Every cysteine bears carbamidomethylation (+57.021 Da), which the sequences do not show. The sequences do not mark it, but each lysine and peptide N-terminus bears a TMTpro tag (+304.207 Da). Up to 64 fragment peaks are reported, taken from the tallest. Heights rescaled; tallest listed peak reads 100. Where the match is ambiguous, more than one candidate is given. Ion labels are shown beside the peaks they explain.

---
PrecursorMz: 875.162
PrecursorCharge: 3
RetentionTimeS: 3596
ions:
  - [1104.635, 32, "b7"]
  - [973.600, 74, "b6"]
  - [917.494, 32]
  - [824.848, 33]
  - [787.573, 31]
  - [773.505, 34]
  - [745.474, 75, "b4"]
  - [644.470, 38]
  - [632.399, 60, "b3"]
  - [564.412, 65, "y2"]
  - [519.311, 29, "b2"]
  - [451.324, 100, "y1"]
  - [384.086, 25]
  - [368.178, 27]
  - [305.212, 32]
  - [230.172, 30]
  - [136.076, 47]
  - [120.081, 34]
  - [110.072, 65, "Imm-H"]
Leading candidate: VDILLDMLSETTAESHLK
Posterior probability: 90%
Lower-ranked matches: nothing close
Explained intensity: 58%; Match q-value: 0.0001; Taxon: Mus musculus; Measured neutral mass: 2622.464 Da

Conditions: organism=Mus musculus. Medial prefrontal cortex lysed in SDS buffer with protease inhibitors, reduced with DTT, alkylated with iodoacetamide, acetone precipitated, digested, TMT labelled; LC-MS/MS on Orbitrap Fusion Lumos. Sample details: material: medial prefrontal cortex. Peptides were produced with trypsin as the protease. Instrument of acquisition: Orbitrap Fusion Lumos.